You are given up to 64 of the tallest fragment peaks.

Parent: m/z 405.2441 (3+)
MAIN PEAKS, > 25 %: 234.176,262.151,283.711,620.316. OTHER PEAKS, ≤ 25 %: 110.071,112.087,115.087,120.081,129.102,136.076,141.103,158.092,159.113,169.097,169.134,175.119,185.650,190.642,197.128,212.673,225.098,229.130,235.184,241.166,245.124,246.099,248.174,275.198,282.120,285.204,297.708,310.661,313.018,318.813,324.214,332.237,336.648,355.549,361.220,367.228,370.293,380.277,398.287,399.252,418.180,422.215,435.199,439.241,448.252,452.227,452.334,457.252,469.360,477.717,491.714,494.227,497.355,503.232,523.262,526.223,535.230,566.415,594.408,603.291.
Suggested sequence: RKIPVPANRY, probability 0.99
Mods: none
Elemental formula: C55H92N18O13
Theoretical neutral mass: 1212.7091 Da
Intensity explained: 41%
Protein's organism: Homo sapiens
Measured neutral mass: 1212.710 Da
Order taken from the database: R1-K2, N8-Y10
Identified fragments: 452.227 = y3; 523.262 = y4; 620.316 = y5; 310.661 = y5^2; 285.204 = b2; 398.287 = b3; 248.174 = b4^2; 594.408 = b5; 297.708 = b5^2; 435.199 = y3-NH3; 603.291 = y5-NH3; 380.277 = b3-H2O; 190.642 = b3-H2O^2; 370.293 = a3; 566.415 = a5; 439.241 = internal-PANR; 112.087 = Imm-R-NH3; 136.076 = Imm-Y

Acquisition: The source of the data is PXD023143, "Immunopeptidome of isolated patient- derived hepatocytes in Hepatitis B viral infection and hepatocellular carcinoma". Sample from Homo sapiens. Recorded for this sample: extract: HLA-I bound peptides (immunoprecipitation). Measurement was carried out with no protease digestion. Instrument: Orbitrap Fusion Lumos, HCD.